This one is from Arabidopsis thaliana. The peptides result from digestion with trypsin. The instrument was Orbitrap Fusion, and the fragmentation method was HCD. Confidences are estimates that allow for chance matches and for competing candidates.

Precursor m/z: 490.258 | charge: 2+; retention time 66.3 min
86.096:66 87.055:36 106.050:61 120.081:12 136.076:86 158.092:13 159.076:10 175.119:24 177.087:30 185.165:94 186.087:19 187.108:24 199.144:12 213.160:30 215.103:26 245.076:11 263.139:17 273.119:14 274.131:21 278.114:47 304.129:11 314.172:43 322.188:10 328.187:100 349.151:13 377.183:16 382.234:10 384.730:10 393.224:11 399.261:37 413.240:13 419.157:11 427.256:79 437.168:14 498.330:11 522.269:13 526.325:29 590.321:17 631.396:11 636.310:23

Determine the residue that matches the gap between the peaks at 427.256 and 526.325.
A difference of 99.069 is observed; it matches valine (V), residue mass 99.068.

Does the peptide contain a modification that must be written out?
Nope.

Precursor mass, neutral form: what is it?
Evaluating 2 × (m/z − 1.00728) gives 978.501 Da.

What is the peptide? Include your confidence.
VLDVVYNAS, 0.99

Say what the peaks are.
106.050 is y1+ +S, 177.087 is y2+ +A, 213.160 is b2+ +VL, 328.187 is b3+ +D, 427.256 is b4+ +V, 526.325 is b5+ +V, 159.076 is y2-H2O+, 273.119 is y3-H2O+, 437.168 is y4-NH3+, 185.165 is a2+, 399.261 is a4+, 498.330 is a5+, 158.092 is internal NA-CO, 186.087 is internal NA, 187.108 is internal DV-CO, 199.144 is internal VV, 215.103 is internal DV, 263.139 is internal VY, 278.114 is internal YN, 314.172 is internal DVV, 349.151 is internal YNA, 377.183 is internal VYN, 86.096 is L/I immonium, 87.055 is N immonium, 136.076 is Y immonium

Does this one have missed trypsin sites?
Missed sites: 0.